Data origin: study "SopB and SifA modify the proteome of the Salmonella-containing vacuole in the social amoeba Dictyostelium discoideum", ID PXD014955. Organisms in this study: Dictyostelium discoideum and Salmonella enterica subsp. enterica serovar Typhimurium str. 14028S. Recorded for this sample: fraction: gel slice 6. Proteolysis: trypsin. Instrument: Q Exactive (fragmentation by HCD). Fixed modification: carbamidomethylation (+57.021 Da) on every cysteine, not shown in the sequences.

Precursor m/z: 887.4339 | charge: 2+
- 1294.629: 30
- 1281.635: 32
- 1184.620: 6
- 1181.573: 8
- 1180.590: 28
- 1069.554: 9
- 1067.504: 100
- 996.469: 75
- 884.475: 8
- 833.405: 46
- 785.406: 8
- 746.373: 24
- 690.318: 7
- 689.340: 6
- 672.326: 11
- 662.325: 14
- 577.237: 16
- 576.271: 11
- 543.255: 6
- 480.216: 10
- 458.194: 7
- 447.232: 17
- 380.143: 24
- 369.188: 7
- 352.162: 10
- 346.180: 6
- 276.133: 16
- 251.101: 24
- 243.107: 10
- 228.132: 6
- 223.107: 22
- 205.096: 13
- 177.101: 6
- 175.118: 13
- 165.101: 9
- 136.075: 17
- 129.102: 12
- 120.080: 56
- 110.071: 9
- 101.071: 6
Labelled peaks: 175.118 -> y1, 346.180 -> y3, 447.232 -> y4, 576.271 -> y5, 746.373 -> y7, 833.405 -> y8, 996.469 -> y9, 1067.504 -> y10, 1180.590 -> y11, 1294.629 -> y12, 205.096 -> b2, 352.162 -> b3, 480.216 -> b4, 672.326 -> y6-NH3, 577.237 -> b5-NH3, 689.340 -> b6-H2O, 690.318 -> b6-NH3, 177.101 -> a2, 223.107 -> YS-CO internal, 228.132 -> NL internal, 243.107 -> QN internal, 251.101 -> YS internal, 276.133 -> FQ internal, 101.071 -> immonium Q, 120.080 -> immonium F, 136.075 -> immonium Y
Top candidate: FGFQNLAYSGLETGNR (confident, 99%)
Elemental formula: C79H116N22O25
Calculated monoisotopic mass: 1772.8482 Da
Precursor error: +2.8 ppm
Explained intensity: 78%
Cleavages seen: 12 of 15
Taxon: Dictyostelium discoideum
Precursor neutral mass: 1772.853 Da
Order not fixed by the main ion series: F1-G2, G10-L11, G14-N15